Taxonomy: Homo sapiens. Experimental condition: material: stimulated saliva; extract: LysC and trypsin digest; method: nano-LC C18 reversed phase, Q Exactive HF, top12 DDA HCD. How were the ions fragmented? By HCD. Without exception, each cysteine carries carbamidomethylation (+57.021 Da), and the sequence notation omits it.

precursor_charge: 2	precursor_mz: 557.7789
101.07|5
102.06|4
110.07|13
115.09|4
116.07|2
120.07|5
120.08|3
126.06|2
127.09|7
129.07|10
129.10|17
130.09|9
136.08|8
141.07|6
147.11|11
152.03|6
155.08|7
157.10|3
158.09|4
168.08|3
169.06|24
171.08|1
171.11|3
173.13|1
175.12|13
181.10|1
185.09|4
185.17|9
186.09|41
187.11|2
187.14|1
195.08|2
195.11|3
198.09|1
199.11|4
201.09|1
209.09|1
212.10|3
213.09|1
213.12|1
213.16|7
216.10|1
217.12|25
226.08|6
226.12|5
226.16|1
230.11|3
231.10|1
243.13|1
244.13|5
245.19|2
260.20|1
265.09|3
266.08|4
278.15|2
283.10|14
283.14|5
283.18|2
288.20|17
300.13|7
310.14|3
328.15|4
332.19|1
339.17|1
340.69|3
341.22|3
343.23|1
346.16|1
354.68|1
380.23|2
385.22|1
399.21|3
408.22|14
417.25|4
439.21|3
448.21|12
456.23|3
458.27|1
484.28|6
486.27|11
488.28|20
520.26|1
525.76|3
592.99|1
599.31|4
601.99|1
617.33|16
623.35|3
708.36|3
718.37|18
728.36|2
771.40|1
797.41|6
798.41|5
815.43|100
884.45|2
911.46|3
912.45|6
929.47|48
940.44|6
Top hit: GQNPTEAELR (prob. 99%)
Monoisotopic mass: 1113.5415 Da
Precursor error: +1.6 ppm
Peak labels: 815.43 = y7+, 929.47 = y8+, 186.09 = b2+, 169.06 = b2-NH3+, 488.28 = y4+, 718.37 = y6+, 288.20 = y2+, 617.33 = y5+, 408.22 = y7++, 283.10 = b3-NH3+, 175.12 = y1+, 300.13 = b3+, 797.41 = y7-H2O+, 912.45 = y8-NH3+, 940.44 = b9+, 101.07 = Q immonium, 798.41 = y7-NH3+, 328.15 = int PTE, 199.11 = int PT, 158.09 = a2+, 417.25 = y3+, 599.31 = y5-H2O+, 102.06 = E immonium, 171.11 = int PT-CO, 212.10 = int NP, 168.08 = b2-H2O+, 456.23 = y8-H2O++, 911.46 = y8-H2O+, 310.14 = int PTE-H2O, 399.21 = y7-H2O++, 181.10 = int PT-H2O, 213.09 = int TE-H2O, 201.09 = int EA, 243.13 = int EL, 520.26 = y9-H2O++, 231.10 = int TE